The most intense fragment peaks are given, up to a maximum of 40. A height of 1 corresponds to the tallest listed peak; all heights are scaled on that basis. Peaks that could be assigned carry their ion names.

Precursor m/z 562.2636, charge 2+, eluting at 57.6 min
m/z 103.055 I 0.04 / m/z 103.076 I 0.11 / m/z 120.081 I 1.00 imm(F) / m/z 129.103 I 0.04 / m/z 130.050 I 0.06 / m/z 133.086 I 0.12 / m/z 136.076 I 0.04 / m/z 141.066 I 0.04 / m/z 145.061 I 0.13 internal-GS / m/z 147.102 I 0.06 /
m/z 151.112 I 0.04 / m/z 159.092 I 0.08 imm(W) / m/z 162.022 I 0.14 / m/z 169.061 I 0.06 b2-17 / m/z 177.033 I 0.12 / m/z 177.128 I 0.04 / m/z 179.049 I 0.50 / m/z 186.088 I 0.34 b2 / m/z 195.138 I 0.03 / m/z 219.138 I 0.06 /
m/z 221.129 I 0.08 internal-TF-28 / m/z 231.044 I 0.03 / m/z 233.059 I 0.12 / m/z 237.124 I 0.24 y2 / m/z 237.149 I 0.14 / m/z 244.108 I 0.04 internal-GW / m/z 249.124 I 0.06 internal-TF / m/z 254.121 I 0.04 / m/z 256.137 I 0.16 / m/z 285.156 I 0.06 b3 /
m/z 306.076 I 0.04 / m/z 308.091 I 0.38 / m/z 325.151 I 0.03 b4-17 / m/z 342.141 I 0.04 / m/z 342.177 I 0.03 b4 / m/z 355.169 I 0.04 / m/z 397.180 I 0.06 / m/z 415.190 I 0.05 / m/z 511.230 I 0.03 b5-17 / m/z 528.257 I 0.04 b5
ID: ANVGWNGSTFA
Posterior probability: 0.99
Mods: none
Formula: C50H70N14O16
Backbone bonds with an ion: 5 of 10
Protein match: Macrophage migration inhibitory factor (Mif, P34884)
Residues: 105-115
Taxon: Mus musculus

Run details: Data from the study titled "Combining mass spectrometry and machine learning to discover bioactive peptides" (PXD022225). In terms of species, the sample is from Mus musculus. Take into account that no protease digestion was applied to these peptides. Dissociation method: HCD.